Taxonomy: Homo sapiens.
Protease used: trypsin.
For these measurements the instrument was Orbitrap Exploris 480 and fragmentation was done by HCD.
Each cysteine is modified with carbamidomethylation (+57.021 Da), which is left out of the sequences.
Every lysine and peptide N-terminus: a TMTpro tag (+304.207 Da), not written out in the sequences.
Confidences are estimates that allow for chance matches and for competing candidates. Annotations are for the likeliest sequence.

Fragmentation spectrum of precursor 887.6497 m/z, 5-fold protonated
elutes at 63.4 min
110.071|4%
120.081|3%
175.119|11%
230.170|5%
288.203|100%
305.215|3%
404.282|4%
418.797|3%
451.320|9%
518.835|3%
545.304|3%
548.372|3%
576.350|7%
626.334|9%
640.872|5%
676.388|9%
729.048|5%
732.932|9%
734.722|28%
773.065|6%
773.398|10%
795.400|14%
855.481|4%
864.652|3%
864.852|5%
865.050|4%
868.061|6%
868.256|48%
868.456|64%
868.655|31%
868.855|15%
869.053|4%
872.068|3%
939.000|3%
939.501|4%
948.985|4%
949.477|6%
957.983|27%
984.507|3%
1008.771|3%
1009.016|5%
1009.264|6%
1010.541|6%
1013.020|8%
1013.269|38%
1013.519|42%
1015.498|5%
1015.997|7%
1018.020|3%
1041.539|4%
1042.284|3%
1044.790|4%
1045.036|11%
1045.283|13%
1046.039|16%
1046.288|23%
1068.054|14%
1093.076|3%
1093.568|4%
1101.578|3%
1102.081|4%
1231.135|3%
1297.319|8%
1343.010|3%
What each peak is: y1 175.119 | y2 288.203 | y5 545.304 | y15^2 939.000 | y15^3 626.334 | y18^2 1101.578 | y18^3 734.722 | y19^3 773.065 | b1 404.282 | b2^2 418.797 | b4^2 518.835 | b5^2 576.350 | b6^2 640.872 | b7^2 676.388 | b8^2 732.932 | b27^3 1297.319 | y18-17^2 1093.076 | b13-98^2 1010.541 | b14-98^2 1068.054 | prec-98^5 868.061 | Imm-H 110.071 | whole tag 305.215 | y19^3 isotope 773.398 | y15^2 isotope 939.501 | y18-17^2 isotope 1093.568 | y18^2 isotope 1102.081
Best candidate: VKAEDEALLS(+79.97)EEDDPIDRRPWTQQHLEAADIR
Confidence: 90%
Mods: phosphorylation on S10
Calculated mass: 4433.2150 Da
Explained intensity: 37%
Backbone bonds with an ion: 13 of 31
Organism: Homo sapiens
Neutral mass: 4433.212 Da
Residues the ladder does not order: A3-E4, L9-D13, P15-D17, R18-E27, A28-D30